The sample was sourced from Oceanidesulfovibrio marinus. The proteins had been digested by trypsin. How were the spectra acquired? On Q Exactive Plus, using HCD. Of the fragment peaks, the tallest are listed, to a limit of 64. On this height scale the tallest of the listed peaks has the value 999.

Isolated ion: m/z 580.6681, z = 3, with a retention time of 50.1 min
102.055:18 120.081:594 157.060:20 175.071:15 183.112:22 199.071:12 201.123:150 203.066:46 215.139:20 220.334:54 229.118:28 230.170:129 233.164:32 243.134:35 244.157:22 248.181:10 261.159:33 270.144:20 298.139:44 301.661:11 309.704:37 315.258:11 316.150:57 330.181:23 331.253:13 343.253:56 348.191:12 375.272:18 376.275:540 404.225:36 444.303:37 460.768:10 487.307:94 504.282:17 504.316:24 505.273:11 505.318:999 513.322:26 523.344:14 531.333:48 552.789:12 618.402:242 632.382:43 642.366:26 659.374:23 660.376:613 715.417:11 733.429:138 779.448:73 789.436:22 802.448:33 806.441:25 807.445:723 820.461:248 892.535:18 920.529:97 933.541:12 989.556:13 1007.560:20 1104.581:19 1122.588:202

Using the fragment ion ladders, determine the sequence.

Charge 3+ and m/z 580.6681 put the neutral mass of the precursor at 1738.982 Da.

We read the y series from the C-terminus, starting from water plus a proton (19.018):
y1 376.275: +357.257 = K(+229.16)
y2 505.318: +129.043 = E
y3 618.402: +113.084 = L/I
y4 733.429: +115.027 = D
y5 820.461: +87.032 = S
y6 933.541: +113.080 = L/I
From the end of the y ladder to the whole peptide (MH+): 806.45 = an unresolved gap

b series read N-terminus first; origin at a proton (1.007):
b1 343.253: +342.246 = L/I with the terminal +229.16
b2 444.303: +101.050 = T
b3 531.333: +87.030 = S
b4 660.376: +129.043 = E
b5 807.445: +147.069 = F
b6 920.529: +113.084 = L/I
b7 1007.560: +87.031 = S
b8 1122.588: +115.028 = D
The whole peptide (MH+ - H2O) lies 599.39 above the last b ion, matching an unresolved gap

The matching sequence is [+229.1629]-LTSEFLSDIEK[+229.1629], which has a calculated mass of 1738.976 Da. Note that the steps do not separate L from I.

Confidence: 99%
Fragment matches: imm(E) 102.055 | imm(F) 120.081 | int SD-CO 175.071 | int LS-H2O 183.112 | int LS 201.123 | int SD 203.066 | int IE-CO 215.139 | int DI 229.118 | intact tag 230.170 | int FL-CO 233.164 | int IE 243.134 | y2-H2O²⁺ 244.157 | int FL 261.159 | int LSD-H2O 298.139 | y3²⁺ 309.704 | a1 315.258 | int LSD 316.150 | int FLS-H2O 330.181 | b1 343.253 | int FLS 348.191 | y1 376.275 | b2 444.303 | y2-H2O 487.307 | y2 505.318 | b3-H2O 513.322 | b3 531.333 | y3 618.402 | a4 632.382 | b4-H2O 642.366 | b4 660.376 | y4-H2O 715.417 | y4 733.429 | a5 779.448 | b5-H2O 789.436 | y5-H2O 802.448 | b5 807.445 | y5 820.461 | a6 892.535 | b6 920.529 | y6 933.541 | b7-H2O 989.556 | b7 1007.560 | b8-H2O 1104.581 | b8 1122.588